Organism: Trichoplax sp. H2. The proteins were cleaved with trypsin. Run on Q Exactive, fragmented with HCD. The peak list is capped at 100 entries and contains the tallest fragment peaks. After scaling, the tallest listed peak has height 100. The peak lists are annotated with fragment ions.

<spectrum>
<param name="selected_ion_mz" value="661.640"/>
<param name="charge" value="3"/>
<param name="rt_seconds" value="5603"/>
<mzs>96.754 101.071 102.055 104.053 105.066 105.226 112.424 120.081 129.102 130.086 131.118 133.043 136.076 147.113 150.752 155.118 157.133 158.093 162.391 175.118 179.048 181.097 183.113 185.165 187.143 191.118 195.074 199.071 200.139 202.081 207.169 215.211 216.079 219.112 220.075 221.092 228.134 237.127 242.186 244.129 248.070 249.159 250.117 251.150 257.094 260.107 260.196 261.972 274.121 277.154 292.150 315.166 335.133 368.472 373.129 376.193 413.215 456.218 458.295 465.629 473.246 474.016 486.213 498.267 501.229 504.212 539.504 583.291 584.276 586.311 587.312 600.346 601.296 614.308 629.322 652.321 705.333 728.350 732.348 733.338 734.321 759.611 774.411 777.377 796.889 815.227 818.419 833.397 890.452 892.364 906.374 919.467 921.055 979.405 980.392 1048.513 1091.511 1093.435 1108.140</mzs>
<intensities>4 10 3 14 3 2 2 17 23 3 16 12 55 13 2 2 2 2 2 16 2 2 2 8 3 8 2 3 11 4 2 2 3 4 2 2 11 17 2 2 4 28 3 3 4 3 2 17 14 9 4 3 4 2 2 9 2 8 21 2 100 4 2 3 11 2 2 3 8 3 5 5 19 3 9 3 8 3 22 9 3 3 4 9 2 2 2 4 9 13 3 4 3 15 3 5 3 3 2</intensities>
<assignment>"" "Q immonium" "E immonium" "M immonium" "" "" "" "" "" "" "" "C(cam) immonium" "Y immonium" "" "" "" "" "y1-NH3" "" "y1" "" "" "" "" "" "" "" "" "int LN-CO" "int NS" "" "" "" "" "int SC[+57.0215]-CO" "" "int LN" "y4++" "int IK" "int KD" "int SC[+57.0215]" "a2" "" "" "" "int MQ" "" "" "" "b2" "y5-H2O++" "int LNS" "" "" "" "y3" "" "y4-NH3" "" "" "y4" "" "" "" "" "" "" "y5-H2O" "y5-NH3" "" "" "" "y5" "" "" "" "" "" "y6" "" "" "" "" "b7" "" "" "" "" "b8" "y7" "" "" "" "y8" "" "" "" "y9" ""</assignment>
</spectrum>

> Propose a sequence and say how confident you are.
- YIKDEGALNSC[+57.0215]MQPSNR - 0.99

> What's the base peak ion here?
m/z 473.246 is y4: the last 4 residues (PSNR), charge 1+.

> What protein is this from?
FZ domain-containing protein (TRIADDRAFT_61336, B3SAP9, Trichoplax adhaerens), residues 36 to 52.

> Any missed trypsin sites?
Missed cleavage count: 1; located after K3.